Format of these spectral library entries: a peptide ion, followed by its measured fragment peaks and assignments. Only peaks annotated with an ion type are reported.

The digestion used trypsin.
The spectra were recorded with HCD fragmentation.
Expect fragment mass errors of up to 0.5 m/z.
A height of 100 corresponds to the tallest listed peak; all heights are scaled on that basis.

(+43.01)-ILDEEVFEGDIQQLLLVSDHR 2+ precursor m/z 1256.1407
312.1|100.0 "y2"
514.2|58.8 "y4 or b4"
1769.8|35.0 "y15"
726.3|34.8 "y6"
1493.8|32.8 "y13"
643.3|26.2 "b5"
839.4|25.7 "y7"
1321.7|22.8 "y11"
175.1|20.9 "y1"
1080.6|20.7 "y9"
1208.7|19.7 "y10"
613.3|19.5 "y5"
157.1|17.3 "b1"
1622.8|16.4 "y14"
1770.8|15.7 "y15+i"
952.5|13.6 "y8"
1494.7|12.4 "y13+i"
742.2|11.2 "b6"
294.1|10.9 "y2-H2O"
727.3|10.8 "y6+i"
1436.6|9.3 "y12"
840.4|9.2 "y7+i"
1868.8|8.9 "y16"
1322.7|8.6 "y11+i"
270.2|8.3 "b2"
497.1|8.3 "y4-NH3 or b4-NH3"
1209.6|7.6 "y10+i"
385.1|7.6 "b3"
1623.7|7.4 "y14+i"
615.2|7.3 "a5"
1081.6|6.6 "y9+i"
953.5|6.1 "y8+i"
1476.8|4.9 "y13-NH3"
Probability correct: 85%